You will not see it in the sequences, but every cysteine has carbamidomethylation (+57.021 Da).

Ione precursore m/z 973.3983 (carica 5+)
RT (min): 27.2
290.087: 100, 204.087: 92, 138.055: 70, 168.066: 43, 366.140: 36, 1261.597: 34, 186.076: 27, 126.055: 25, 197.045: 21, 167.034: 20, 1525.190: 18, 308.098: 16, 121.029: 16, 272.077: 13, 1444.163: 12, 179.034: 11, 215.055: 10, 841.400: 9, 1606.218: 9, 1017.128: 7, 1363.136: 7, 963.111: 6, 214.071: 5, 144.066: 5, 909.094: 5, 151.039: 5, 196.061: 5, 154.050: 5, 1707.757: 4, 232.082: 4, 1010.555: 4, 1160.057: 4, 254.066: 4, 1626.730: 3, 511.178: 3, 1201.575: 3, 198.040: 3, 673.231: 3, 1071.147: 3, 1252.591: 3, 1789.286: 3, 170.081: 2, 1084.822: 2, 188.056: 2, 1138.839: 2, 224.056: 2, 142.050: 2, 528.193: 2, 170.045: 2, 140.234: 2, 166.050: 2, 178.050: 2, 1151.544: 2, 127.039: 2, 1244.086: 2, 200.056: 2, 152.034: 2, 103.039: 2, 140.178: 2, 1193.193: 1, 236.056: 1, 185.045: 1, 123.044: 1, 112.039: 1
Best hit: no peptide assigned
Precursor neutral mass: 4861.955 Da

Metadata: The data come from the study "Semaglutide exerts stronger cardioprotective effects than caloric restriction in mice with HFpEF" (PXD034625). Species: Mus musculus. Sample details: material: blood plasma. Enzyme used for proteolysis: trypsin. Peptide fragmentation: HCD.